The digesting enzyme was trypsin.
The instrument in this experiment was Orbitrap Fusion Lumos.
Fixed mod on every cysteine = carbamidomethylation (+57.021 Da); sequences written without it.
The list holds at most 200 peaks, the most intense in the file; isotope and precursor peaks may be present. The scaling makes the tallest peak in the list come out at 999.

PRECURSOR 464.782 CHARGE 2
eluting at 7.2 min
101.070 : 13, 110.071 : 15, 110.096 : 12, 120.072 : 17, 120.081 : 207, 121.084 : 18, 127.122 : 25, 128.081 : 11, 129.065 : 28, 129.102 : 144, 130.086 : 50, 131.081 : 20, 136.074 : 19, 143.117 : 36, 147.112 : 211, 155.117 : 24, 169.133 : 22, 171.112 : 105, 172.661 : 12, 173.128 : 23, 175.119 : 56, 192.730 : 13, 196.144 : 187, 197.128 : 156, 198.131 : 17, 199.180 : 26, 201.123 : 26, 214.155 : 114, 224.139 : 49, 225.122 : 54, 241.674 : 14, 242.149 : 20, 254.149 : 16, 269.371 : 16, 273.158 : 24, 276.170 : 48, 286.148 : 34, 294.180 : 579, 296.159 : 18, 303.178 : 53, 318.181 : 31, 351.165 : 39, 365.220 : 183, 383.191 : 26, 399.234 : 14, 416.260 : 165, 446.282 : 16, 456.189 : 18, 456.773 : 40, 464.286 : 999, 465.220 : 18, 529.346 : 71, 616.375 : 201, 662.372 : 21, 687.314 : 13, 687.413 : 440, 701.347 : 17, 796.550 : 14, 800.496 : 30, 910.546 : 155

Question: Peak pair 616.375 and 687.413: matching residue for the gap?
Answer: Gap 71.038: alanine (A), residue mass 71.037.

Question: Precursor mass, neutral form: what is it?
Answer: Computed: 927.549 Da. Method: (m/z − 1.00728) × 2.

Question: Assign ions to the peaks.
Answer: y(1) +R (175.119), y(2) +Q (303.178), y(3) +I (416.260), y(4) +I (529.346), y(5) +S (616.375), y(6) +A (687.413), y(7) +I (800.496), b(2) +QI (242.149), y(2)-NH3 (286.148), y(3)-NH3 (399.234), b(2)-H2O (224.139), b(2)-NH3 (225.122), b(3)-NH3 (296.159), b(4)-NH3 (383.191), a(1) (101.070), a(2) (214.155)

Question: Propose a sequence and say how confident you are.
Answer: QIASIIQR
Match confidence: 0.99

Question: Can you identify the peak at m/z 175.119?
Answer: m/z 175.119 is y(1): the last residue (R), charge 1+.

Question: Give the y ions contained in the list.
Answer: y1, y2, y3, y4, y5, y6 and y7.

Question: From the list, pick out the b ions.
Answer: b2.

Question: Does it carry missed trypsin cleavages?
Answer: Count: 0.